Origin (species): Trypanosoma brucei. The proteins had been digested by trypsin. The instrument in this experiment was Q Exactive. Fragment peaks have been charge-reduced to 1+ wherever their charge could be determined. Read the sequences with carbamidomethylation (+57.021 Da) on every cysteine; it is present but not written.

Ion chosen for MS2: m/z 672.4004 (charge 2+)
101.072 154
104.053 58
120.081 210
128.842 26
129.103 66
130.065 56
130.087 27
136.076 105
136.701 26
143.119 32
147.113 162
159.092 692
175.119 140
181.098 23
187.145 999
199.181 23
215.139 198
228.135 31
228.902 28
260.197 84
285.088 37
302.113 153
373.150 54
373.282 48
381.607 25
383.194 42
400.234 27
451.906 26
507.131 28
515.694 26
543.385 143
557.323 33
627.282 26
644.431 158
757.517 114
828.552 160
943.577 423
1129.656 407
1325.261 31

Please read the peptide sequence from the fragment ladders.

The precursor at m/z 672.4004 with charge 2+ has a neutral mass of 1342.786 Da.

From the C-terminus, the y series, with water plus one proton (19.018) as its origin:
y1 147.113: +128.095 = K
y2 260.197: +113.084 = L/I
y3 373.282: +113.085 = L/I
y5 543.385: +170.103 = a gap that fits A + V, or G + L/I (order open)
y6 644.431: +101.046 = T
y7 757.517: +113.086 = L/I
y8 828.552: +71.035 = A
y9 943.577: +115.025 = D
y10 1129.656: +186.079 = W
Delta (MH+ - last y): 214.14 = a gap that fits L/I + T (order open)

Result: {214.14}WDALT{170.103}LLK, incomplete where a mass is shown. Leu and Ile weigh the same, so both are written L.

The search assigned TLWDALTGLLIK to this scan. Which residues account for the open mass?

- TL: calculated 214.132, observed 214.14
- GL: calculated 170.106, observed 170.103
Calculated mass 1342.786 Da; observed 1342.786 Da.

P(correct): 99%
Identified fragments: y1 at 147.113 | y2 at 260.197 | y3 at 373.282 | y5 at 543.385 | y6 at 644.431 | y7 at 757.517 | y8 at 828.552 | y9 at 943.577 | y10 at 1129.656 | b2 at 215.139 | y1-H2O at 129.103 | y1-NH3 at 130.087 | a2 at 187.145 | WD internal at 302.113 | WDA internal at 373.150 | imm. W at 159.092